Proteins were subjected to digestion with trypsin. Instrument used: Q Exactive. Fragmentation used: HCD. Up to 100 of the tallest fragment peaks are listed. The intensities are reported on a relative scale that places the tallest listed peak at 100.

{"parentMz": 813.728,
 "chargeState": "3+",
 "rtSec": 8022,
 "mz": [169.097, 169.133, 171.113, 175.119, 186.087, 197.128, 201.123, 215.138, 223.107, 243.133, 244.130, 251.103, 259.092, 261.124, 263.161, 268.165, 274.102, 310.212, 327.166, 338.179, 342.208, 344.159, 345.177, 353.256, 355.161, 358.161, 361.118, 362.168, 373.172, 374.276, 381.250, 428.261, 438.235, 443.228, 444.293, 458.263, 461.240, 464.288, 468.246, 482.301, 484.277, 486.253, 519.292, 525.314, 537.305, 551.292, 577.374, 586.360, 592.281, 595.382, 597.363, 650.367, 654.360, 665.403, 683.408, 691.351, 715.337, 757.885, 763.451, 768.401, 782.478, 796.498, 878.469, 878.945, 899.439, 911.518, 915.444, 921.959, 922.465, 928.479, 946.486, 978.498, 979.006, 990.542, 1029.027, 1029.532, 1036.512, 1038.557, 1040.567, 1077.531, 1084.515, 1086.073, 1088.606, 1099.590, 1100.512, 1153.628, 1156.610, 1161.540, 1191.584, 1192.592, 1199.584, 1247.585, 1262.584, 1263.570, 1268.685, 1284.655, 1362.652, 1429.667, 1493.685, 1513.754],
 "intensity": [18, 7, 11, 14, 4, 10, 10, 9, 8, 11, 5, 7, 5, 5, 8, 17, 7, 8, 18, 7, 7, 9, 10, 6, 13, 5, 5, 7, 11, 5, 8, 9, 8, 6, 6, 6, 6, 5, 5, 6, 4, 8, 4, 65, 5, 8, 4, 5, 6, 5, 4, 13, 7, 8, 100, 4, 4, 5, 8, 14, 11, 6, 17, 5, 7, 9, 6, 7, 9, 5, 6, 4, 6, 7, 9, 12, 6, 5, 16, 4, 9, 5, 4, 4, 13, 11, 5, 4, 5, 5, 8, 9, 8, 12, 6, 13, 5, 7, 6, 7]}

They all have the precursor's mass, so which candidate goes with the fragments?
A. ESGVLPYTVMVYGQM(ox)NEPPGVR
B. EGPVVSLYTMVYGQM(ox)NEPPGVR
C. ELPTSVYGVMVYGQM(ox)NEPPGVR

The answer is ESGVLPYTVMVYGQM(ox)NEPPGVR, option A.

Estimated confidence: very strong
Explained peaks: 525.314 = y5; 768.401 = y7; 175.119 = y1; 355.161 = b4-H2O; 1100.512 = y10; 1263.570 = y11; 373.172 = b4; 345.177 = a4; 344.159 = int PYT-H2O; 428.261 = y4; 263.161 = y5++; 1199.584 = y11-CH4SO; 486.253 = b5; 310.212 = int VLP; 274.102 = b3; 362.168 = int PYT; 654.360 = y6; 458.263 = a5; 1036.512 = y10-CH4SO; 1493.685 = y13; 592.281 = int PYTVM; 461.240 = int PYTV; 946.486 = b9; 915.444 = y8; 1362.652 = y12; 244.130 = int SGV; 468.246 = b5-H2O; 928.479 = b9-H2O; 1077.531 = b10; 691.351 = int PYTVMV
Looks chimeric with: APVLTLSLEGGMDIEEVPPDKVK/3 at m/z 813.10, with 169.097 = b2; 268.165 = b3; 374.276 = y3; 381.250 = b4; 482.301 = b5; 586.360 = y5; 595.382 = b6; 683.408 = y6; 782.478 = y7; 911.518 = y8; 1040.567 = y9; 1284.655 = b13; 1513.754 = y14